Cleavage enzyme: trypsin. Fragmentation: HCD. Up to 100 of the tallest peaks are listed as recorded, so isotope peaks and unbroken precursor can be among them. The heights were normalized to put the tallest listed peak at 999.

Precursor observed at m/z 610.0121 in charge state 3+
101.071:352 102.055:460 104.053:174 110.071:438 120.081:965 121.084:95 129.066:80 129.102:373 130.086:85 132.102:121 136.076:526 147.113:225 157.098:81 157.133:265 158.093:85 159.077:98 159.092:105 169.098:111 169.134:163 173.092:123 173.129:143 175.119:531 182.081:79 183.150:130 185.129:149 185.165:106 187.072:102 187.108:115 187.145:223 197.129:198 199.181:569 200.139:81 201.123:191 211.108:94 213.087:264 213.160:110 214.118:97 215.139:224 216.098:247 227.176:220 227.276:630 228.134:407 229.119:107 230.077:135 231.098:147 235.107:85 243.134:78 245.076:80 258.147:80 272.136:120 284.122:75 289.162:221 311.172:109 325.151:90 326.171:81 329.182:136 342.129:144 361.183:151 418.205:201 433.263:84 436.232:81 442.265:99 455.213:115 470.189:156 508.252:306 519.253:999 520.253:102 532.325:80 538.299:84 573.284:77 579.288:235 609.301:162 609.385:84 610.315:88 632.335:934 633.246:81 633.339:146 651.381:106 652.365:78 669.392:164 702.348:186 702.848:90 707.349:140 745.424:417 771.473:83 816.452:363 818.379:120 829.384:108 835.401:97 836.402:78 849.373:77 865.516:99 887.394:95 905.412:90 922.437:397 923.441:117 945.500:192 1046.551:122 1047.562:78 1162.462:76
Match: INVQTLLTEAILTENR
Confidence: 99%
Elemental formula: C79H138N22O27
Calculated mass: 1827.0102 Da
Mass error: +2.3 ppm
Share of listed intensity explained: 35%
Bonds covered: 11 of 15
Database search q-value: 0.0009
Observed mass: 1827.014 Da
Order not shown by the fragments: I1-N2, V3-L6
What each peak is: y1 +R 175.119 | y2 +N 289.162 | y3 +E 418.205 | y4 +T 519.253 | y5 +L 632.335 | y6 +I 745.424 | y7 +A 816.452 | y8 +E 945.500 | y9 +T 1046.551 | b2 +IN 228.134 | b6 669.392 | y1-NH3 158.093 | y2-NH3 272.136 | b2-NH3 211.108 | b5-H2O 538.299 | b6-H2O 651.381 | b6-NH3 652.365 | b8-H2O 865.516 | a2 200.139 | int. VQT-H2O 311.172 | int. VQT 329.182 | int. VQTL 442.265 | imm Q 101.071 | imm E 102.055 | y4 isotope 520.253 | y5 isotope 633.339 | y9 isotope 1047.562